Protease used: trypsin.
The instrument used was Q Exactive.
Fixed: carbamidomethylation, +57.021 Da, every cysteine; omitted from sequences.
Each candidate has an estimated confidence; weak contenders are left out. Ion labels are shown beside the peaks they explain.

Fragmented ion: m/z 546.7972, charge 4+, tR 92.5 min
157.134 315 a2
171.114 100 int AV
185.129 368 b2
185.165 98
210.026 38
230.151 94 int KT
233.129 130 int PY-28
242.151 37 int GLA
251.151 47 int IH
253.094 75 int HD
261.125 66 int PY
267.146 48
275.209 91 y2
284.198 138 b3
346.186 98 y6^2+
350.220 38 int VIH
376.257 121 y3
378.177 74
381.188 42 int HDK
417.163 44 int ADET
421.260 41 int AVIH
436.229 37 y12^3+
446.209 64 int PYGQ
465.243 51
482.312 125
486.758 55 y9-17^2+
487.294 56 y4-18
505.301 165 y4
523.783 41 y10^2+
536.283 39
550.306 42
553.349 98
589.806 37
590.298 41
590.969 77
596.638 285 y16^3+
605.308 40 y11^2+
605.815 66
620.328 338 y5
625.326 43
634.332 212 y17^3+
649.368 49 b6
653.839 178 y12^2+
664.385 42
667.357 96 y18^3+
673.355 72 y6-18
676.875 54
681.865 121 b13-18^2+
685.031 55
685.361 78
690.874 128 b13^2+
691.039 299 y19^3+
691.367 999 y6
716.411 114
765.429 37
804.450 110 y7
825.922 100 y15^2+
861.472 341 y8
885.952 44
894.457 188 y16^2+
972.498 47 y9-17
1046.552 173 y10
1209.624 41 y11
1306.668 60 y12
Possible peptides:
#1 IAVIHDKTPYGQGLADETKK 95%
#2 VAIIHDKTPYGQGLADETKK 5%
Mods: none
Mass error: +0.5 ppm
Intensity explained: 83%
Backbone bonds with an ion: 16 of 19
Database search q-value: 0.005
Measured neutral mass: 2183.160 Da